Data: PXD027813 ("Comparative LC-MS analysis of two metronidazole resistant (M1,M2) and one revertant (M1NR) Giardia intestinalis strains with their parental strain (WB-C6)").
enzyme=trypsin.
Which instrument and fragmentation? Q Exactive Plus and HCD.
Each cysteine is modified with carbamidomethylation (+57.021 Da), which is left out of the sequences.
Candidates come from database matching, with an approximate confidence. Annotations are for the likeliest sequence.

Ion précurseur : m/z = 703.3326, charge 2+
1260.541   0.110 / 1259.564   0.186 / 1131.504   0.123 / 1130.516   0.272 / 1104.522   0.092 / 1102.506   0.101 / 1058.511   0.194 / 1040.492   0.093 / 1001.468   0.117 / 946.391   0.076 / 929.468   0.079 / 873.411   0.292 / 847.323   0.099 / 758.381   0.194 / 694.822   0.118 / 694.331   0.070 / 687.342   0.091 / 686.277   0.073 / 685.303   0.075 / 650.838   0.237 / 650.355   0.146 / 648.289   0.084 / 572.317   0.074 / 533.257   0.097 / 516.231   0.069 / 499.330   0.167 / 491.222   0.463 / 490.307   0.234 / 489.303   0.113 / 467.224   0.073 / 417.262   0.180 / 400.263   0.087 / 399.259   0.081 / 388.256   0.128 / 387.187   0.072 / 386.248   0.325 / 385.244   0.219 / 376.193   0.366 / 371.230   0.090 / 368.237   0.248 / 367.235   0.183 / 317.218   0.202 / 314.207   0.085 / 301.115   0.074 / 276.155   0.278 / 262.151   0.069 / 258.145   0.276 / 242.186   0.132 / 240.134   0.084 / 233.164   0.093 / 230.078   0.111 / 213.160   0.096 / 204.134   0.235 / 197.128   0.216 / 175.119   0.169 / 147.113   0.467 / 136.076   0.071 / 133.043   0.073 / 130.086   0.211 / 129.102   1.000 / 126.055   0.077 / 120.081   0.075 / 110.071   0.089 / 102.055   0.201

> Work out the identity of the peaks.
102.055	immonium E
120.081	immonium F
129.102	y1-H2O
130.086	y1-NH3
147.113	y1
233.164	a2
258.145	y2-H2O
276.155	y2
387.187	y3-H2O
417.262	b3
516.231	y4-NH3
533.257	y4
648.289	y5
694.331	parent-H2O++
694.822	parent-NH3++
758.381	b6
873.411	b7
1001.468	b8
1130.516	b9
1259.564	b10

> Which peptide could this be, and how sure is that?
  FIRPEDDQEEK 0.99

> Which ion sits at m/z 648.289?
Ion y5 is the peak at m/z 648.289: the last 5 residues (DQEEK), charge 1+.

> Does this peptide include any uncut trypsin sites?
It has none.